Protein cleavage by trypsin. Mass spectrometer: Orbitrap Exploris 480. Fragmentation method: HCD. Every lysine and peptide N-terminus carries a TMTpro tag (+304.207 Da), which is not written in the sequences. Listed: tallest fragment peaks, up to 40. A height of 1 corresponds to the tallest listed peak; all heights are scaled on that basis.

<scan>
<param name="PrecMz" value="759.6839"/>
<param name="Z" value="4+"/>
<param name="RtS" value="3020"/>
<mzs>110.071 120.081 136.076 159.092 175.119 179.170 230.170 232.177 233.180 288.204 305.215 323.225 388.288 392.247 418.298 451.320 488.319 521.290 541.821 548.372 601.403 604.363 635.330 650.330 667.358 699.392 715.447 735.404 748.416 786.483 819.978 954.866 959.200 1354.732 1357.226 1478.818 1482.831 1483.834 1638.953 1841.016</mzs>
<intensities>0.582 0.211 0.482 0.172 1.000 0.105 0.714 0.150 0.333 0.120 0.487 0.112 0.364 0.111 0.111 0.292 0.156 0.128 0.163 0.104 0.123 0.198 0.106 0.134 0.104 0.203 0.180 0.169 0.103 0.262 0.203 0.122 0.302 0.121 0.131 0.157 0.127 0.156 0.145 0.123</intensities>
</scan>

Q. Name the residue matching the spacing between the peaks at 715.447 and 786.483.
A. The gap equals 71.036 and corresponds to alanine (A), which has a residue mass of 71.037.

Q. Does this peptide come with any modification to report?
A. Modifications to report: none.

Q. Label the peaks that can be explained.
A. 175.119: y1; 288.204: y2; 488.319: y4; 601.403: y5; 715.447: y6; 786.483: y7; 1638.953: y12; 819.978: y12²⁺; 1841.016: y14; 392.247: b1; 521.290: b2; 650.330: b3; 541.821: b4²⁺; 699.392: b7²⁺; 120.081: immonium F; 305.215: cleaved tag

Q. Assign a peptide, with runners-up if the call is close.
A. {"SEEKISDSEGFKANLSLLR": "99%"}

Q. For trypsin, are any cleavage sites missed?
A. missed=2; after K4 and K12.